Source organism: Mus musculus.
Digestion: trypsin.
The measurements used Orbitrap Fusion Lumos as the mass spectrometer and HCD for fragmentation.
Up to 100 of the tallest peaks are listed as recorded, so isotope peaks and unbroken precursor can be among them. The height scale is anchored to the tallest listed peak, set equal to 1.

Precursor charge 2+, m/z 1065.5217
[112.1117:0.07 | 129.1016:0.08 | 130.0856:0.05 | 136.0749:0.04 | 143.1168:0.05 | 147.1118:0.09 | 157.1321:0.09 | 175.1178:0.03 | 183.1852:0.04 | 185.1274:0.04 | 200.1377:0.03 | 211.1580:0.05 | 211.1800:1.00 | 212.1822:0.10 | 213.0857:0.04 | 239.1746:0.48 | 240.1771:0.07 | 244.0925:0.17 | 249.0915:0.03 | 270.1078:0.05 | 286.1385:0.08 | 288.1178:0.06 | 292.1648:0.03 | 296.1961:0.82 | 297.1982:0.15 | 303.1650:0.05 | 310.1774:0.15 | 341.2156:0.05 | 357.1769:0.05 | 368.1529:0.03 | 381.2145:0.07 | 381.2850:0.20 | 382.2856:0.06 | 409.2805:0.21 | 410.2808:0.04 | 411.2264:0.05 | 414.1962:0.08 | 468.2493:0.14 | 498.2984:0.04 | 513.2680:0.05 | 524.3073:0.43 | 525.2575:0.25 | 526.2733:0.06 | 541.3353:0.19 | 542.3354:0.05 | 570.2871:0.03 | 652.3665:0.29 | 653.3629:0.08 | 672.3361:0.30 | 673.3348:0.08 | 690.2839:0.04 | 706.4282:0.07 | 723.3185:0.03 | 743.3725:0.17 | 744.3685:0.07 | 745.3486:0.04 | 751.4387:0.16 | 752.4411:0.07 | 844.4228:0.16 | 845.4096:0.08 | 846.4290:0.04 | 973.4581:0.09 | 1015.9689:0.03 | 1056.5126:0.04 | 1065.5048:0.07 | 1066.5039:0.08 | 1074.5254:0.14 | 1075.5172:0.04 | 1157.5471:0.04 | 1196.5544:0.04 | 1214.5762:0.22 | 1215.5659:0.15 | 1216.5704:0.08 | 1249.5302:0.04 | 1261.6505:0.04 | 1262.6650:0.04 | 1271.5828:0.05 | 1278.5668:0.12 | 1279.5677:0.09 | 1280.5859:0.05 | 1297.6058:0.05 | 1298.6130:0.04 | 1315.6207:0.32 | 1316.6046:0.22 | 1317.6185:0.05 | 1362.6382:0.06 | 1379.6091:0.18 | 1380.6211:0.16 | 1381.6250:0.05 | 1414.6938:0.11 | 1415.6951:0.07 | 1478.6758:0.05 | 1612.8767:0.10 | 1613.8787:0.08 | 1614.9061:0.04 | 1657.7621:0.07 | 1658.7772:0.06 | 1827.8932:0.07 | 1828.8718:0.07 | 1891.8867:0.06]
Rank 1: (+26)-IVGLDQVTGM(ox)TETAFGSAYK (prob. 0.90)
Mods: an acetaldehyde adduct on the N-terminus and oxidation on M10 | Theoretical neutral mass: 2129.0351 Da | Precursor error: -2.9 ppm | Intensity explained: 73% | Cleavages seen: 17 of 19 | Protein: Myosin-10 (Myh10, Q61879) | Location: 625-644 | Species: Mus musculus | Order not fixed by the main ion series: I1-V2, G9-M10
Peak labels: y1 = 147.1118; y2 = 310.1774; y3 = 381.2145; y4 = 468.2493; y5 = 525.2575; y6 = 672.3361; y7 = 743.3725; y8 = 844.4228; y9 = 973.4581; y10 = 1074.5254; y12 = 1278.5668; y13 = 1379.6091; y14 = 1478.6758; y18 = 1891.8867; b2 = 239.1746; b3 = 296.1961; b4 = 409.2805; b5 = 524.3073; b6 = 652.3665; b7 = 751.4387; y1-H2O = 129.1016; y1-NH3 = 130.0856; y2-H2O = 292.1648; y11-CH4SO = 1157.5471; y12-CH4SO = 1214.5762; y13-CH4SO = 1315.6207; y14-CH4SO = 1414.6938; y16-CH4SO = 1657.7621; a1 = 112.1117; a2 = 211.1800; a4 = 381.2850; precursor-H2O²⁺ = 1056.5126; internal DQ = 244.0925; internal M(ox)T = 249.0915; internal GLD = 286.1385; internal LDQ = 357.1769; internal GLDQ = 414.1962; immonium Y = 136.0749; a2 M+1 = 212.1822; b2 M+1 = 240.1771; b3 M+1 = 297.1982; a4 M+1 = 382.2856; b4 M+1 = 410.2808; y6 M+1 = 673.3348; b7 M+1 = 752.4411; y12 M+1 = 1279.5677; y13 M+1 = 1380.6211; y13 M+2 = 1381.6250; y14-CH4SO M+1 = 1415.6951; y16-CH4SO M+1 = 1658.7772